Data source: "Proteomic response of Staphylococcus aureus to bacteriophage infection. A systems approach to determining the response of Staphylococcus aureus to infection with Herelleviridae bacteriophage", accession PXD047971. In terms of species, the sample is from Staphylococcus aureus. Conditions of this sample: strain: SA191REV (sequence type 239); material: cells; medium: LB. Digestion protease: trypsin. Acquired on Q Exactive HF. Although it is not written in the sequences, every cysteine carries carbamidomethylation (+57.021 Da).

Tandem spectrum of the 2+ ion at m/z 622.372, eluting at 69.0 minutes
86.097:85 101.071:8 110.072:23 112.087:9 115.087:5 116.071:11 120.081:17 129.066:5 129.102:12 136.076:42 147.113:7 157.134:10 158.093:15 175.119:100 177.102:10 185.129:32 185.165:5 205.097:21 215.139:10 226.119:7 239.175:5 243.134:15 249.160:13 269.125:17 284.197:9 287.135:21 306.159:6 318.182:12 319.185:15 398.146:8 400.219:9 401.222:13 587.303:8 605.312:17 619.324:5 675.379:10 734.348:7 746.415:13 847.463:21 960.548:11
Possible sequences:
1. IAVLTASTGAAIR, 99%
PTMs: none
Chemical formula: C54H98N16O17
Share of listed intensity explained: 50%
Backbone bonds with an ion: 6 of 12
From protein: Exodeoxyribonuclease 7 large subunit (xseA, P67449)
Species: Staphylococcus aureus
Measured neutral mass: 1242.729 Da
Order not shown by the fragments: I1-A2, S7-I12
Ion assignments: 175.12: y1, 86.10: immonium L/I, 185.13: b2, 847.46: y9, 158.09: y1-NH3, 746.42: y8, 960.55: y10, 215.14: LT internal, 675.38: y7, 157.13: a2, 112.09: immonium R-NH3, 284.20: b3, 101.07: GA-CO internal, 129.07: GA internal